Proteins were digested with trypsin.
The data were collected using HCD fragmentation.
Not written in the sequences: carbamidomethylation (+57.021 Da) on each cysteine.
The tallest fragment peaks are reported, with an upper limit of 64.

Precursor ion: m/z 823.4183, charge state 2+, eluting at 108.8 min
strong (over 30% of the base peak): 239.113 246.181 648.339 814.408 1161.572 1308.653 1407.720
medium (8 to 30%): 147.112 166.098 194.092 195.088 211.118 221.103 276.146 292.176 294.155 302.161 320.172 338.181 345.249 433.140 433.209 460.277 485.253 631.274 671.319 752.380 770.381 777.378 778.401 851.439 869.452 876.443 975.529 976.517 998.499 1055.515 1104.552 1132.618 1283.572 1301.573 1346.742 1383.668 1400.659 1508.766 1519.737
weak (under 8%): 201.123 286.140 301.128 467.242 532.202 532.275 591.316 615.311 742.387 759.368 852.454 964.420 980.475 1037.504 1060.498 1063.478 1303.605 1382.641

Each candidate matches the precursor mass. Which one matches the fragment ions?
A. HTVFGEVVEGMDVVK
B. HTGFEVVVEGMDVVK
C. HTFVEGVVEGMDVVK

Choice A, HTVFGEVVEGMDVVK.

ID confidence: almost certain
Annotation: [(147.112, "y1"), (201.123, "TV internal"), (211.118, "a2"), (221.103, "b2-H2O"), (239.113, "b2"), (246.181, "y2"), (286.140, "GEV internal"), (320.172, "b3-H2O"), (338.181, "b3"), (345.249, "y3"), (433.140, "EGMD internal"), (433.209, "VFGE internal"), (460.277, "y4"), (467.242, "b4-H2O"), (485.253, "b4"), (591.316, "y5"), (648.339, "y6"), (671.319, "b6"), (742.387, "a7"), (752.380, "b7-H2O"), (759.368, "y7-H2O"), (770.381, "b7"), (777.378, "y7"), (814.408, "parent-H2O²⁺"), (851.439, "b8-H2O"), (869.452, "b8"), (876.443, "y8"), (975.529, "y9"), (980.475, "b9-H2O"), (998.499, "b9"), (1037.504, "b10-H2O"), (1055.515, "b10"), (1104.552, "y10"), (1161.572, "y11"), (1283.572, "b12-H2O"), (1301.573, "b12"), (1308.653, "y12"), (1382.641, "b13-H2O"), (1400.659, "b13"), (1407.720, "y13"), (1508.766, "y14")]